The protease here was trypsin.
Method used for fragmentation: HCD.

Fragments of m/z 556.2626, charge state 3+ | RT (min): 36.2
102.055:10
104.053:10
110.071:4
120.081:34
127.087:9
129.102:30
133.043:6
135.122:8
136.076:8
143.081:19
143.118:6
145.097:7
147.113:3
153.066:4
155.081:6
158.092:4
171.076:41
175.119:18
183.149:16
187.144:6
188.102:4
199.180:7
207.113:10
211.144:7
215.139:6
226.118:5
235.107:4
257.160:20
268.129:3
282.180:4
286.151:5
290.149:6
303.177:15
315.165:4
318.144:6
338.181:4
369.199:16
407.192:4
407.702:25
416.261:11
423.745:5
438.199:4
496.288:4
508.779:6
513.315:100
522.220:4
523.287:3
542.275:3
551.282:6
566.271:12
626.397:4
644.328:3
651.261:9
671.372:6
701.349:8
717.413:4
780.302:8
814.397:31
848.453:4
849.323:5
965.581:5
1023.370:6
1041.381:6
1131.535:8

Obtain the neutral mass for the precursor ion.
From (m/z − 1.00728) × 3 we get 1665.766 Da.

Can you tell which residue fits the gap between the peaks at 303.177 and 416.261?
Observed difference: 113.084. Matching residue: leucine or isoleucine (L/I). Residue mass: 113.084.

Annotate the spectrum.
175.12 y1 +R, 303.18 y3 +AG, 416.26 y4 +I, 513.32 y5 +P, 257.16 y5^2+, 626.40 y6 +L, 407.19 b3 +KYD, 522.22 b4 +D, 651.26 b5 +E, 780.30 b6 +E, 1041.38 b8 +C[Carbamidomethyl]T, 158.09 y1-NH3, 286.15 y3-NH3, 496.29 y5-NH3, 1023.37 b8-H2O, 282.18 internal PIA, 102.06 immonium E, 133.04 immonium C(cam), 136.08 immonium Y

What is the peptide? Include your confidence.
KYDDEEC[Carbamidomethyl]TLPIAGR (99%)